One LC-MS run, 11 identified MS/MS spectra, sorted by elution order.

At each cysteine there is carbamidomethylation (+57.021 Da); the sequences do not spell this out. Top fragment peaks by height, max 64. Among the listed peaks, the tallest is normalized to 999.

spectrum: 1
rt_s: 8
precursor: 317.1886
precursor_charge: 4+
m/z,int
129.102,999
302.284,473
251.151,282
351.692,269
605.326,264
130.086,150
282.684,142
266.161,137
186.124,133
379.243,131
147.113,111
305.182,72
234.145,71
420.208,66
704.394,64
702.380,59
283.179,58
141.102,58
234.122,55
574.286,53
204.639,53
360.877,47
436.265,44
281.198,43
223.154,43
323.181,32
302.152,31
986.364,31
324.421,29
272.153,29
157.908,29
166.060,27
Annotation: 147.113 y1 +K, 234.145 y2 +S, 305.182 y3 +A, 420.208 y4 +D, 605.326 y6 +GK, 702.380 y7 +P, 351.692 y7^2+, 323.181 y9^3+ +HK, 360.877 y10^3+ +L, 186.124 b2 +GK, 436.265 b4 +LH, 282.684 b5^2+ +K, 129.102 y1-18, 130.086 y1-17, 281.198 b3-18, 141.102 b3-18^2+, 379.243 int KLH
Top candidate: GKLHKPGKDASK
ID confidence: 99%
Other possibilities: nothing close
Modifications: none
Error: +0.1 ppm
Intensity explained: 66%
Backbone bonds with an ion: 9 of 11
Protein: Myelin protein P0 (MPZ, P25189)

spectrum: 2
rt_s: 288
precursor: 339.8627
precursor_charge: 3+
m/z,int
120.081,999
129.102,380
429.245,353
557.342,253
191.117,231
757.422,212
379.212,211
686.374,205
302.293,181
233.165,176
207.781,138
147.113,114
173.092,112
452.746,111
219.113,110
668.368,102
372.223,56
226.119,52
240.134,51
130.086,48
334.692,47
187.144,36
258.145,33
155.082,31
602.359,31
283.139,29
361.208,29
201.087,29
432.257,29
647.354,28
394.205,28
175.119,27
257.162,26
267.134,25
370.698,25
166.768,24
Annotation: 147.113 y1 +K, 372.223 y3 +PQ, 429.245 y4 +G, 557.342 y5 +K, 686.374 y6 +E, 757.422 y7 +A, 379.212 y7^2+, 452.746 y8^2+ +F, 129.102 y1-18, 130.086 y1-17, 257.162 y2-18, 258.145 y2-17, 668.368 y6-18, 334.692 y6-18^2+, 370.698 y7-17^2+, 233.165 a2, 155.082 int GP, 173.092 int AE-28, 191.117 int FA-28, 201.087 int AE, 219.113 int FA, 226.119 int PQ, 283.139 int GPQ, 120.081 imm F
Top candidate: IFAEKGPQK
ID confidence: 99%
Other possibilities: nothing close
Modifications: none
Error: +0.8 ppm
Intensity explained: 86%
Backbone bonds with an ion: 7 of 8
Protein: Tenascin (TNC, P24821)

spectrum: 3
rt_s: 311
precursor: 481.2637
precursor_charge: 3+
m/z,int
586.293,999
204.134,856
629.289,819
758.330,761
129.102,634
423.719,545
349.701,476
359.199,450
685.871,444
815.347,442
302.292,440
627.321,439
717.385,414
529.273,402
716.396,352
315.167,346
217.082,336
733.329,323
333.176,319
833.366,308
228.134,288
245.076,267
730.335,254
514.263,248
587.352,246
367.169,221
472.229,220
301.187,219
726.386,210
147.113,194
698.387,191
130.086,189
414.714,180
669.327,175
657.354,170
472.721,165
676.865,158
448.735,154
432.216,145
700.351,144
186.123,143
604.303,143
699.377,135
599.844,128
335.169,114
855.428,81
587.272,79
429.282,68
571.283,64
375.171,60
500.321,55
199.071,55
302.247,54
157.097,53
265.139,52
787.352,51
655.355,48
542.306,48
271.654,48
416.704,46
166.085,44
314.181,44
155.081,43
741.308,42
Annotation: 147.113 y1 +K, 301.187 y3 +GP, 429.282 y4 +K, 500.321 y5 +A, 587.352 y6 +S, 716.396 y7 +E, 599.844 y12^2+, 657.354 y13^2+ +D, 685.871 y14^2+ +G, 627.321 b7, 726.386 b8 +V, 855.428 b9 +E, 129.102 y1-18, 130.086 y1-17, 698.387 y7-18, 699.377 y7-17, 349.701 y7-18^2+, 676.865 y14-18^2+, 228.134 int GLG
Top candidate: AGDRGLGVESAKGPK
ID confidence: 99%
Other possibilities: nothing close
Modifications: none
Error: +0.5 ppm
Intensity explained: 30%
Backbone bonds with an ion: 10 of 14
Protein: Isoform L-MPZ of Myelin protein P0 (MPZ, P25189-2)

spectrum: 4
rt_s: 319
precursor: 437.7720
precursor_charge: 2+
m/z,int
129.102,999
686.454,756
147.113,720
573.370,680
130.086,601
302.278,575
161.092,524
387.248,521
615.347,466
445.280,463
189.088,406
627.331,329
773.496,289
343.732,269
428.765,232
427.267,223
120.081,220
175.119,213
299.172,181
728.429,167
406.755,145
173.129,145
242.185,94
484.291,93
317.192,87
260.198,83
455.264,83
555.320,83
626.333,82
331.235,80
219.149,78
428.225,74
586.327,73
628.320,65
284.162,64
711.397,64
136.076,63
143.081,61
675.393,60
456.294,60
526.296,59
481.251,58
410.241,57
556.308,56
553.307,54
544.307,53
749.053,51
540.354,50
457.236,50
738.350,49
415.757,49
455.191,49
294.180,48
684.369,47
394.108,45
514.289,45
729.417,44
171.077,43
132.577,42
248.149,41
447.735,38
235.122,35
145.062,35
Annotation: 147.113 y1 +K, 260.198 y2 +L, 331.235 y3 +A, 445.280 y4 +N, 573.370 y5 +K, 686.454 y6 +L, 343.732 y6^2+, 773.496 y7 +S, 387.248 y7^2+, 189.088 b2 +TS, 544.307 b5 +LKN, 615.347 b6 +A, 728.429 b7 +L, 129.102 y1-18, 130.086 y1-17, 242.185 y2-18, 427.267 y4-18, 171.077 b2-18, 284.162 b3-18, 526.296 b5-18, 299.172 b6-18^2+, 711.397 b7-17, 161.092 a2, 428.765 parent-18^2+
Top candidate: TSLKNALK
ID confidence: 99%
Other possibilities: nothing close
Modifications: none
Error: +1.2 ppm
Intensity explained: 69%
Backbone bonds with an ion: 7 of 7
Protein: Isoform L-MPZ of Myelin protein P0 (MPZ, P25189-2)

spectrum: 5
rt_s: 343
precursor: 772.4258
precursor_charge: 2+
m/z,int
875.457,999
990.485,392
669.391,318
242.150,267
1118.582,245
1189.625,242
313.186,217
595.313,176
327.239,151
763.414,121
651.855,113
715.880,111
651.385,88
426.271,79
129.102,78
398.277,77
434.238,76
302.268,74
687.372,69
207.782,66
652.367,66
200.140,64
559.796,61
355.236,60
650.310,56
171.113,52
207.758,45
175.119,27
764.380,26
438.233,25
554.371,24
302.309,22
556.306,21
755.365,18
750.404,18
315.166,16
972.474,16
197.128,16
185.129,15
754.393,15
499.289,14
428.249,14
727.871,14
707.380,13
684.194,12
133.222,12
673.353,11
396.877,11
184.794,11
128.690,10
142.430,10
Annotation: 175.119 y1 +R, 434.238 y4 +TGT, 650.310 y6 +SE, 875.457 y8 +PK, 438.233 y8^2+, 990.485 y9 +D, 1118.582 y10 +K, 559.796 y10^2+, 1189.625 y11 +A, 595.313 y11^2+, 651.855 y12^2+ +I, 687.372 y13^2+ +A, 715.880 y14^2+ +G, 171.113 b2 +LG, 242.150 b3 +A, 355.236 b4 +I, 426.271 b5 +A, 554.371 b6 +K, 669.391 b7 +D, 972.474 y9-18, 651.385 b7-18, 652.367 b7-17, 327.239 a4, 398.277 a5, 763.414 parent-18^2+, 185.129 int AI, 200.140 int AK, 313.186 int PKS, 315.166 int AKD, 428.249 int IAKD
Top candidate: LGAIAKDPKSETGTR
ID confidence: 99%
Other possibilities: nothing close
Modifications: none
Error: +0.3 ppm
Intensity explained: 89%
Backbone bonds with an ion: 10 of 14
Protein: Collagen alpha-2(VI) chain (COL6A2, P12110)

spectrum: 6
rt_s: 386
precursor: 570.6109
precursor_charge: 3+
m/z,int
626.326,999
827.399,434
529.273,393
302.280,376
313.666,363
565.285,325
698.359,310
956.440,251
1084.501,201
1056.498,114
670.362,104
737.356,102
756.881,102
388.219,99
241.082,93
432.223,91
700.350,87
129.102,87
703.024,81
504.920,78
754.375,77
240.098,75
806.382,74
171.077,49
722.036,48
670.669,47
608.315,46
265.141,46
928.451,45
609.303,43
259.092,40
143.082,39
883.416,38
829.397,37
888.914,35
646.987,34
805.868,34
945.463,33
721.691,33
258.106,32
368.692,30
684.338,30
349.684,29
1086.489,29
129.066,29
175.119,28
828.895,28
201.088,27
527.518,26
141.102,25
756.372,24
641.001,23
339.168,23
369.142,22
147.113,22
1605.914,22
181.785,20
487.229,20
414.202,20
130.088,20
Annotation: 175.119 y1 +R, 432.223 y4 +GAE, 529.273 y5 +P, 265.141 y5^2+, 626.326 y6 +P, 313.666 y6^2+, 754.375 y7 +Q, 883.416 y8 +E, 698.359 b8, 349.684 b8^2+, 827.399 b9 +E, 414.202 b9^2+, 956.440 b10 +E, 1084.501 b11 +Q, 608.315 y6-18, 737.356 y7-17, 368.692 y7-18^2+, 609.303 b7-18, 670.362 a8, 928.451 a10, 129.066 int GA, 201.088 int AE, 240.098 int EQ-18, 241.082 int EE-18, 258.106 int EQ, 259.092 int EE
Top candidate: ARVGGEGAEEQPPGAER
ID confidence: 90%
Other possibilities: nothing close
Modifications: none
Error: -1.2 ppm
Intensity explained: 65%
Backbone bonds with an ion: 7 of 16
Protein: Periaxin (PRX, Q9BXM0)

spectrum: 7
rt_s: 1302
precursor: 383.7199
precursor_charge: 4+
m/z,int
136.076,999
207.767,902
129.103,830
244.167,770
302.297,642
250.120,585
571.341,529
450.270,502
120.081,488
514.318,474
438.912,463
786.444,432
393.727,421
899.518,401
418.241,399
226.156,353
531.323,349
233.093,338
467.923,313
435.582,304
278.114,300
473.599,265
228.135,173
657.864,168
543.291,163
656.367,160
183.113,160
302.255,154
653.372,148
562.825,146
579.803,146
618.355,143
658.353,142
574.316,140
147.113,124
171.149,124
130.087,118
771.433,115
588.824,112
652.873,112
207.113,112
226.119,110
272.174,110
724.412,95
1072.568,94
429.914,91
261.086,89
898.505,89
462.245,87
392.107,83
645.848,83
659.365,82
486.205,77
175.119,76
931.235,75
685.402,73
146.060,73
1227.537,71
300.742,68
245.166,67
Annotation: 147.113 y1 +K, 244.167 y2 +P, 685.402 y6, 786.444 y7 +T, 393.727 y7^2+, 899.518 y8 +L, 450.270 y8^2+, 514.318 y9^2+ +K, 571.341 y10^2+ +N, 652.873 y11^2+ +Y, 435.582 y11^3+, 473.599 y12^3+ +N, 228.135 b2 +LN, 129.103 y1-18, 130.087 y1-17, 226.156 y2-18, 562.825 y10-17^2+, 579.803 b10-17^2+, 136.076 imm Y, 653.372 y11^2+ isotope
Top candidate: LNYNKLTDRGLPK
ID confidence: 99%
Other possibilities: nothing close
Modifications: none
Error: -0.9 ppm
Intensity explained: 48%
Backbone bonds with an ion: 9 of 12
Protein: Prolargin (PRELP, P51888)

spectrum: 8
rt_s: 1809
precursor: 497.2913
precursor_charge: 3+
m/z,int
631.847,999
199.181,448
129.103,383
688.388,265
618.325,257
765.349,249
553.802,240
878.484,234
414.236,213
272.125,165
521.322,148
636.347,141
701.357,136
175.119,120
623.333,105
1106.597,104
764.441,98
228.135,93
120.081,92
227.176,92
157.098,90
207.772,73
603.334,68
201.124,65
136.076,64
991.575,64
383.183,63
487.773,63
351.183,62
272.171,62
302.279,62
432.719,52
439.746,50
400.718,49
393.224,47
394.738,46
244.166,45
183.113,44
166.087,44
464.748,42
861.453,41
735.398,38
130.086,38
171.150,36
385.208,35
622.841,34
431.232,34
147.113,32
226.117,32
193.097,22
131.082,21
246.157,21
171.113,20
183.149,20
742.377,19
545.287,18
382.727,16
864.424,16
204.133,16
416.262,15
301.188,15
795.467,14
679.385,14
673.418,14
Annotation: 175.119 y1 +R, 246.157 y2 +A, 393.224 y3 +F, 521.322 y4 +K, 636.347 y5 +D, 764.441 y6 +K, 382.727 y6^2+, 878.484 y7 +N, 439.746 y7^2+, 991.575 y8 +I, 1106.597 y9 +D, 553.802 y9^2+, 603.334 y10^2+ +V, 631.847 y11^2+ +G, 688.388 y12^2+ +I, 227.176 b2 +II, 861.453 y7-17, 431.232 y7-17^2+, 487.773 y8-17^2+, 545.287 y9-17^2+, 622.841 y11-18^2+, 623.333 y11-17^2+, 679.385 y12-18^2+, 199.181 a2, 129.103 int GV-28, 157.098 int GV, 171.113 int IG, 228.135 int IN, 272.125 int GVD, 385.208 int IGVD, 120.081 imm F
Top candidate: IIGVDINKDKFAR via the M+1 peak
ID confidence: 90%
Other possibilities: AVLQSHKNGVALPR, probability 5%
More than one sequence is compatible with the scan.
Modifications: none
Intensity explained: 69%
Backbone bonds with an ion: 12 of 12

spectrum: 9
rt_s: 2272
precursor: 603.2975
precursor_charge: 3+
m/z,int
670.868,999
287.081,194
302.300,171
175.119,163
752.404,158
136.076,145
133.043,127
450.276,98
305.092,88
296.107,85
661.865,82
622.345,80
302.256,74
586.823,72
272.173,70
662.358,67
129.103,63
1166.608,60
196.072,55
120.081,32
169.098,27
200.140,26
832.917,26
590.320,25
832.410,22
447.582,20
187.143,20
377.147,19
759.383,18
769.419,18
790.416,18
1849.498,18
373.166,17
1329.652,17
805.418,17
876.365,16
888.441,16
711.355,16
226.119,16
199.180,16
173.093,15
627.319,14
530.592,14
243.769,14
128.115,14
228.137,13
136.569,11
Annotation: 175.119 y1 +R, 450.276 y8^2+, 586.823 y11^2+ +TGD, 622.345 y12^2+ +A, 670.868 y13^2+ +P, 752.404 y14^2+ +Y, 832.410 y15^2+ +C, 305.092 b3 +GSC, 136.569 y2-18^2+, 661.865 y13-18^2+, 662.358 y13-17^2+, 287.081 b3-18, 169.098 int PA, 173.093 int AT, 133.043 imm C(cam), 136.076 imm Y, 832.917 y15^2+ isotope
Top candidate: GSCYPATGDLLVGRADR
ID confidence: 90%
Other possibilities: nothing close
Modifications: only the fixed ones
Error: +1.3 ppm
Intensity explained: 70%
Backbone bonds with an ion: 7 of 16
Protein: Laminin subunit beta-2 (LAMB2, P55268)

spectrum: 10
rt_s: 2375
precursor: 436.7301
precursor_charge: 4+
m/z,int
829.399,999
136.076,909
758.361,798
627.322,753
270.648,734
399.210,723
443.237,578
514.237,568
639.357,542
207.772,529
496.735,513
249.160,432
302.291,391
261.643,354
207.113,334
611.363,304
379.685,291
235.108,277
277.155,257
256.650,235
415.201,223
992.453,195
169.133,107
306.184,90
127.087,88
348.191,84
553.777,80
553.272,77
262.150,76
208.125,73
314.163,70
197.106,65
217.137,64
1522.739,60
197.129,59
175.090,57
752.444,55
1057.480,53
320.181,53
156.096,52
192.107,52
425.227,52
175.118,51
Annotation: 175.118 y1 +R, 262.150 y2 +S, 399.210 y3 +H, 514.237 y4 +D, 627.322 y5 +L, 314.163 y5^2+, 758.361 y6 +M, 379.685 y6^2+, 829.399 y7 +A, 415.201 y7^2+, 992.453 y8 +Y, 496.735 y8^2+, 553.272 y9^2+ +L, 443.237 b4, 270.648 b5^2+ +P, 639.357 b6 +V, 320.181 b6^2+, 752.444 b7 +L, 197.106 b2-17, 425.227 b4-18, 261.643 b5-18^2+, 611.363 a6, 169.133 int PV-28, 197.129 int PV, 207.113 int YA-28, 235.108 int YA, 249.160 int LY-28, 277.155 int LY, 348.191 int LYA, 136.076 imm Y, 553.777 y9^2+ isotope
Top candidate: GRQTPVLYAMLDHSR
ID confidence: 99%
Other possibilities: nothing close
Modifications: none
Error: +1.5 ppm
Intensity explained: 86%
Backbone bonds with an ion: 11 of 14
Protein: Myelin protein P0 (MPZ, P25189)

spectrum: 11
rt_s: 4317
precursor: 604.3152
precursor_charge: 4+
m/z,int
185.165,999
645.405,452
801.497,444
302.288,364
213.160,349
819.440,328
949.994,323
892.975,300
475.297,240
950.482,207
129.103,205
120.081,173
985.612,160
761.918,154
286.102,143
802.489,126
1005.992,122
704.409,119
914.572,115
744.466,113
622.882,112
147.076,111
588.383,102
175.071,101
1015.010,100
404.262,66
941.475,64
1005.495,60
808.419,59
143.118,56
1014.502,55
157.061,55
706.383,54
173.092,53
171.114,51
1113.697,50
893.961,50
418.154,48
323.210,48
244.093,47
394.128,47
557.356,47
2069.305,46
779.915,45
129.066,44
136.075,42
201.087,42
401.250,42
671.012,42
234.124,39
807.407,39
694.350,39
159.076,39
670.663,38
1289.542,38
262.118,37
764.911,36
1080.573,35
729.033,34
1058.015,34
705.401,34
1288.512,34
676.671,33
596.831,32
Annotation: 404.262 y3 +TRK, 475.297 y4 +A, 588.383 y5 +L, 645.405 y6 +G, 323.210 y6^2+, 744.466 y7 +V, 801.497 y8 +G, 401.250 y8^2+, 914.572 y9 +L, 985.612 y10 +A, 1113.697 y11 +K, 557.356 y11^2+, 622.882 y12^2+ +M, 704.409 y13^2+ +Y, 761.918 y14^2+ +D, 819.440 y15^2+ +D, 892.975 y16^2+ +F, 949.994 y17^2+ +N, 1014.502 y18^2+ +E, 676.671 y18^3+, 1058.015 y19^2+ +S, 213.160 b2 +LV, 1005.992 b19^2+, 129.103 y1-18, 941.475 y17-17^2+, 1005.495 y18-18^2+, 185.165 a2, 143.118 int LG-28, 147.076 int SS-28, 157.061 int SS-18, 171.114 int LG, 173.092 int AT, 175.071 int SS, 234.124 int NF-28, 244.093 int EN, 262.118 int NF, 418.154 int SSEN, 120.081 imm F, 136.075 imm Y, 1015.010 y18^2+ isotope
Top candidate: LVSSENFDDYMKALGVGLATRK
ID confidence: 99%
Other possibilities: nothing close
Modifications: none
Error: +0.2 ppm
Intensity explained: 78%
Backbone bonds with an ion: 18 of 21
Protein: Myelin P2 protein (PMP2, P02689)

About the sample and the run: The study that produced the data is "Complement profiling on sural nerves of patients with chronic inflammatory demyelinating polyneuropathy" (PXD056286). Origin (species): Homo sapiens. Experimental condition: material: sural nerve. The digestion used trypsin. Recorded with HCD fragmentation (instrument: Q Exactive HF).